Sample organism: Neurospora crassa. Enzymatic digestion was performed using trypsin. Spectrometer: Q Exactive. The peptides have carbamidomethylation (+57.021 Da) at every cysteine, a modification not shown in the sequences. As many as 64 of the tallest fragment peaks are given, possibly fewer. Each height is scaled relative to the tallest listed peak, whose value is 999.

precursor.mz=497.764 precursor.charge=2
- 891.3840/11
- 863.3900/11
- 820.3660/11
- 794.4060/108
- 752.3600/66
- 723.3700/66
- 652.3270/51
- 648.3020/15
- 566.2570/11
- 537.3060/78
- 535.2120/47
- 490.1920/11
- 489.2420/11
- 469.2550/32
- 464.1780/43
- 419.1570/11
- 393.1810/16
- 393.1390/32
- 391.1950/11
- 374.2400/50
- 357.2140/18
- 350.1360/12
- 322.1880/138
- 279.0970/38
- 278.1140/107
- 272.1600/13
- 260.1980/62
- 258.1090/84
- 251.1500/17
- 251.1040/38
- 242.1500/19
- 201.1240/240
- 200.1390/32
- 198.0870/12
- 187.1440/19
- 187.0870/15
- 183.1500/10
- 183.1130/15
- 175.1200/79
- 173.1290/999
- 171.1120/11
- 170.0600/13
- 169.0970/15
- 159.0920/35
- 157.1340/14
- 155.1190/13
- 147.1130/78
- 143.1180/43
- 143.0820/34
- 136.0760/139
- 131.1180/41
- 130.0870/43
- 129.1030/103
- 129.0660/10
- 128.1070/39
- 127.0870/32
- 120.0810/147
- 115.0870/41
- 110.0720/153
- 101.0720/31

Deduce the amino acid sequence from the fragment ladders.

Charge 2+ and m/z 497.764 put the neutral mass of the precursor at 993.513 Da.

y-ion series, C-terminus onward, starting at 19.018 (water plus a proton):
y1 147.1130: +128.0952 = K
y2 260.1980: +113.0850 = L/I
y3 374.2400: +114.0420 = N
y4 537.3060: +163.0660 = Y
y5 652.3270: +115.0210 = D
y6 723.3700: +71.0430 = A
y7 794.4060: +71.0360 = A
Interval from the last y ion to the full peptide (MH+): 200.11 = a gap consistent with L/I + S, or T + V

We read the b series from the N-terminus, starting from a proton (1.007):
b2 201.1240: +200.1167 = a gap consistent with L/I + S, or T + V
b3 272.1600: +71.0360 = A

Result: [200.1167 Da]AADYNLK, incomplete where a mass is shown. L is written for L/I.

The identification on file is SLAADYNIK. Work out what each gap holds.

- SL: calculated 200.116, observed 200.1167
Its calculated mass is 993.513 Da, and the precursor gives 993.513.

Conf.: 0.99
Peaks accounted for:
a2 173.1290
b2 201.1240
Imm-Y 136.0760
y7 794.4060
internal YN 278.1140
y1-H2O 129.1030
internal AAD 258.1090
y1 147.1130
y4 537.3060
y6 723.3700
y2 260.1980
y5 652.3270
y3 374.2400
internal ADYN 464.1780
y1-NH3 130.0870
internal AA-CO 115.0870
internal DY 279.0970
internal DY-CO 251.1040
internal AA 143.0820
internal DYN 393.1390
y3-NH3 357.2140
b2-H2O 183.1130
b3 272.1600
internal ADY 350.1360